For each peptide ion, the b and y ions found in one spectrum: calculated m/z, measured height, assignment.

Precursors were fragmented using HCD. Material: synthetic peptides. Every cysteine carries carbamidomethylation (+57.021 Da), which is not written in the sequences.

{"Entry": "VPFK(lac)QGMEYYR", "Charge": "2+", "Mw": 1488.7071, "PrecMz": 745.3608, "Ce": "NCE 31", "mz_array": [175.119,197.128,338.182,344.197,473.708,501.246,544.313,573.766,630.288,647.300,658.305,672.372,695.827,761.329,818.350,946.409,989.476,1146.525,1293.593,1390.646], "intensity_array": [61,37,11,20,2,11,17,14,18,16,1,10,100,15,81,70,1,54,58,9], "ion": ["y1","b2","y2","b3","y7²⁺","y3","b4","y8²⁺","y4","y9²⁺","b10²⁺","b5","y10²⁺","y5","y6","y7","b8","y8","y9","y10"]}

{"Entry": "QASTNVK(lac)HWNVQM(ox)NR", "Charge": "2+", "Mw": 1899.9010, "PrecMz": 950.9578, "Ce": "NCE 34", "mz_array": [175.119,200.103,287.135,289.162,436.197,564.256,650.814,663.324,777.367,801.410,938.469,963.447,1100.505,1300.621,1701.813], "intensity_array": [57,23,16,16,20,46,14,30,62,17,28,100,86,46,15], "ion": ["y1","b2","b3","y2","y3","y4","y9²⁺","y5","y6","b7","b8","y7","y8","y9","y13"]}

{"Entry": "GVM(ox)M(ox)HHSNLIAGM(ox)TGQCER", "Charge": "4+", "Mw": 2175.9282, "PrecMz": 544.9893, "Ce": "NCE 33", "mz_array": [157.097,175.119,304.133,304.162,325.140,406.663,427.534,463.684,464.192,520.226,576.768,588.227,612.287,640.797,649.272,668.279,714.315,725.286,926.361,1039.445,1152.529], "intensity_array": [14,25,4,14,2,2,2,30,2,100,35,2,26,67,60,69,7,3,4,9,4], "ion": ["b2","y1","b3","y2","y5²⁺","b7²⁺","b12³⁺","b8²⁺","y3","b9²⁺","b10²⁺","b5","b11²⁺","b12²⁺","y5","b18³⁺","b13²⁺","b6","b8","b9","b10"]}

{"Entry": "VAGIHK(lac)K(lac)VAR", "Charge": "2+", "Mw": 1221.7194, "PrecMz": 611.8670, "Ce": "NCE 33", "mz_array": [171.113,175.119,228.134,246.156,341.218,345.224,373.232,439.758,441.761,478.277,489.293,498.303,526.814,545.341,562.333,678.393,745.457,878.509,882.516,977.578,995.600,1048.615,1052.621,1123.658], "intensity_array": [14,13,36,12,4,9,1,2,99,13,1,13,55,31,72,8,65,11,100,6,6,4,34,9], "ion": ["b2","y1","b3","y2","b4","y3","y5²⁺","b7²⁺","y6²⁺","b5","b8²⁺","y7²⁺","y8²⁺","y4","y9²⁺","b6","y5","b7","y6","b8","y7","b9","y8","y9"]}

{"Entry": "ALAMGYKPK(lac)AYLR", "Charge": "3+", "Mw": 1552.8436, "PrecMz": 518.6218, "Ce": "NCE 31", "mz_array": [175.119,185.128,256.166,261.655,288.203,410.240,451.266,474.287,522.303,552.299,555.819,584.330,607.291,649.850,685.368,735.386,741.911,819.472,947.567,1110.631,1167.652], "intensity_array": [22,80,22,1,5,14,3,20,4,1,6,31,1,37,69,1,1,100,9,2,7], "ion": ["y1","b2","b3","y4²⁺","y2","y6²⁺","y3","y7²⁺","y4","b10²⁺","y8²⁺","y9²⁺","b6","y10²⁺","y11²⁺","b7","y12²⁺","y6","y7","y8","y9"]}

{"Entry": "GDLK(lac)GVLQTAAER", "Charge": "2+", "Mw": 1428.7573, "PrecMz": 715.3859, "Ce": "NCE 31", "mz_array": [173.056,175.119,286.140,304.162,375.199,446.236,486.256,528.290,543.277,547.283,572.820,628.330,629.362,642.346,675.342,755.430,788.426,887.495,944.516,1144.632], "intensity_array": [1,43,11,4,8,7,9,5,5,12,6,1,2,6,29,2,46,15,100,8], "ion": ["b2","y1","b3","y2","y3","y4","b4","b10²⁺","b5","y5","y10²⁺","b12²⁺","y11²⁺","b6","y6","b7","y7","y8","y9","y10"]}

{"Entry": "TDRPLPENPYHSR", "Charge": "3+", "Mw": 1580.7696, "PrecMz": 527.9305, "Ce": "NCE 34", "mz_array": [175.119,200.109,262.151,281.640,292.164,330.167,340.690,373.183,387.188,399.210,405.211,462.233,470.236,500.236,562.273,583.320,659.326,773.369,809.415,902.411,923.458,999.464], "intensity_array": [47,4,12,3,6,44,9,13,2,62,4,6,7,13,39,88,100,37,58,8,49,3], "ion": ["y1","y3²⁺","y2","y4²⁺","b5²⁺","y5²⁺","b6²⁺","b3","y6²⁺","y3","b7²⁺","b8²⁺","b4","y8²⁺","y4","b5","y5","y6","b7","y7","b8","y8"]}